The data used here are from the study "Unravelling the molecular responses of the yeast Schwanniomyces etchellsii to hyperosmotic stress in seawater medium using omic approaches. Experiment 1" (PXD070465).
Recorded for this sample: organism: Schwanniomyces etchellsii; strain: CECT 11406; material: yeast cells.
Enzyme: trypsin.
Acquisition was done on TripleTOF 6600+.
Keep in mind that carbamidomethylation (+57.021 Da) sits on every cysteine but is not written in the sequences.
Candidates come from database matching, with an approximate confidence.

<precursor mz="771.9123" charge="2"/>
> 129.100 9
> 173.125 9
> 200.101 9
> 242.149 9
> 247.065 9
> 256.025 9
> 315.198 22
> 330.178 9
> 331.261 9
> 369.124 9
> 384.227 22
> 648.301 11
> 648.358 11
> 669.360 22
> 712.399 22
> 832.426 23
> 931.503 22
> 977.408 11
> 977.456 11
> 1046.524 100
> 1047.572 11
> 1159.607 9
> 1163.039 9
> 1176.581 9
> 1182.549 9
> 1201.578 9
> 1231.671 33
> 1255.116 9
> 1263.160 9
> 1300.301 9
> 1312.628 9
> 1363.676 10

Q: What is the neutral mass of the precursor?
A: Result 1541.810 Da; calc: (m/z − 1.00728) × 2.

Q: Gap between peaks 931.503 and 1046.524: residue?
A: With a residue mass of 115.027, aspartate (D) matches the gap of 115.021.

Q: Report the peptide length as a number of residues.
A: Its length is 15 residues.

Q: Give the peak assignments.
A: [(669.360, "y6"), (832.426, "y7 +Y"), (931.503, "y8 +V"), (1046.524, "y9 +D"), (1159.607, "y10 +I"), (242.149, "b3 +IAG"), (384.227, "b5 +AA")]

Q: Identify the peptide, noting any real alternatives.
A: IAGAAIDVYPQEPAK (secure, 99%)

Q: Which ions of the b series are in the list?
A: b3 and b5.